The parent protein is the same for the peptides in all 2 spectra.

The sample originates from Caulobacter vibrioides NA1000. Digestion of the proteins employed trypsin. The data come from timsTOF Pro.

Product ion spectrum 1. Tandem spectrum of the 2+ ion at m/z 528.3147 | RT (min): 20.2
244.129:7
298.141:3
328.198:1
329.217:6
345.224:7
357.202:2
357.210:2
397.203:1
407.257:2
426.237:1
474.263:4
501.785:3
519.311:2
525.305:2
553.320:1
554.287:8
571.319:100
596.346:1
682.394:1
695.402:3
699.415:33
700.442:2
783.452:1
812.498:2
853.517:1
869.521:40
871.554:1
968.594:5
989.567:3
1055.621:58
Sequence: SVGIKPEAVR (confidence 0.99)
Matched peaks:
y5 571.32
parent 1055.62
y8 869.52
y6 699.42
y5-NH3 554.29
b3 244.13
y3 345.22
a4 329.22
y9 968.59
y4 474.26
PEA internal 298.14
y7 812.50
parent-H2O 2+ 519.31
b4 357.21
KPEA internal 426.24
y3-NH3 328.20
y6-NH3 682.39

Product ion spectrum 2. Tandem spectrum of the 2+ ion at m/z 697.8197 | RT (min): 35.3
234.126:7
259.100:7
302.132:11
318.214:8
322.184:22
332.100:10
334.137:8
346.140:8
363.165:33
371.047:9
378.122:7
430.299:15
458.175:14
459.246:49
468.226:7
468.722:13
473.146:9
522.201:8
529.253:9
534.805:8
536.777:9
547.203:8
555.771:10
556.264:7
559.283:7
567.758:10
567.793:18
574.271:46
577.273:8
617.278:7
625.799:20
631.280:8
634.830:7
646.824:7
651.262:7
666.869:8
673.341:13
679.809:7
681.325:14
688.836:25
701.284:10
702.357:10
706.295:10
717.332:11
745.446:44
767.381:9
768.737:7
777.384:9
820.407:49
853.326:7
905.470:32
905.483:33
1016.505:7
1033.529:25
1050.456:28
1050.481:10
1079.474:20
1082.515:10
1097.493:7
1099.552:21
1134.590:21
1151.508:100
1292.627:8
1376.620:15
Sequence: GSVTDDFVDHFR (confidence 0.99)
Matched peaks:
y9 1151.51
y3 459.25
y6 820.41
y4 574.27
y8 1050.46
y2 322.18
y10 2+ 625.80
y5 673.34
y10-NH3 2+ 617.28
y4-H2O 556.26
y7 2+ 468.23

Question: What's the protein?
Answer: 3-hydroxy-3-methylglutaryl CoA synthase (CCNA_01498, A0A0H3C882).

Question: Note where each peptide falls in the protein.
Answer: GSVTDDFVDHFR (169-180), SVGIKPEAVR (241-250).

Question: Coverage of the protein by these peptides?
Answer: Covered: 22 of 488 residues = 5%.